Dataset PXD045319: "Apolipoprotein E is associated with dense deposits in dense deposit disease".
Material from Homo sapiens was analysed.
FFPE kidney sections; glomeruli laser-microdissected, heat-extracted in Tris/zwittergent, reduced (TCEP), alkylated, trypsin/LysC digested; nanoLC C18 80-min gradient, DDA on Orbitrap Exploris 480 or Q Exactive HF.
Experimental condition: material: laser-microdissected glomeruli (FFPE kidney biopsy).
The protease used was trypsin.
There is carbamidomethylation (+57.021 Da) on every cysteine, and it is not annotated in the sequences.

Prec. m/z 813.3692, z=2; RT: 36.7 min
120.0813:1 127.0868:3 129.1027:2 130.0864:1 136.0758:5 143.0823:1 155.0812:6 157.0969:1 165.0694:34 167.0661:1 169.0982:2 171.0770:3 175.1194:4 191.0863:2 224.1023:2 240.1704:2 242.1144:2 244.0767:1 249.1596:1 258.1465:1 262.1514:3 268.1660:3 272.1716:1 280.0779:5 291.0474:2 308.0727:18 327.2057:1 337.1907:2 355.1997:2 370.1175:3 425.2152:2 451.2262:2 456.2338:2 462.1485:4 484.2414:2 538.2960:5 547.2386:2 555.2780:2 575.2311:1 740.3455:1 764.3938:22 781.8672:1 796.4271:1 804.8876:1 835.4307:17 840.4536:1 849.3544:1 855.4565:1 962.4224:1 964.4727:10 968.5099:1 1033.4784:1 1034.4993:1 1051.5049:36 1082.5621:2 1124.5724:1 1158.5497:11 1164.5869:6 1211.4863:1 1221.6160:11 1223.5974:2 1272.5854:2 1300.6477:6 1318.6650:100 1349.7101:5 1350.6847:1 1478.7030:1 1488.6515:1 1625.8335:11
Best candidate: M[Oxidation]CPGLSEAPELYSR
P(correct): 99%
Calculated monoisotopic mass: 1624.7225 Da; Bond coverage: 12 of 13; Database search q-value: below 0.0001; Organism: Homo sapiens
Ions assigned: 127.0868 (PG-CO internal) | 136.0758 (immonium Y) | 155.0812 (PG internal) | 169.0982 (AP internal) | 175.1194 (y1) | 244.0767 (b2-CH4SO) | 258.1465 (GLS internal) | 262.1514 (y2) | 268.1660 (PGL internal) | 280.0779 (a2) | 308.0727 (b2) | 355.1997 (PGLS internal) | 425.2152 (y3) | 462.1485 (b4) | 484.2414 (PGLSE internal) | 538.2960 (y4) | 547.2386 (a5) | 555.2780 (PGLSEA internal) | 575.2311 (b5) | 764.3938 (y6) | 835.4307 (y7) | 964.4727 (y8) | 1051.5049 (y9) | 1164.5869 (y10) | 1221.6160 (y11) | 1300.6477 (y12-H2O) | 1318.6650 (y12) | 1478.7030 (y13)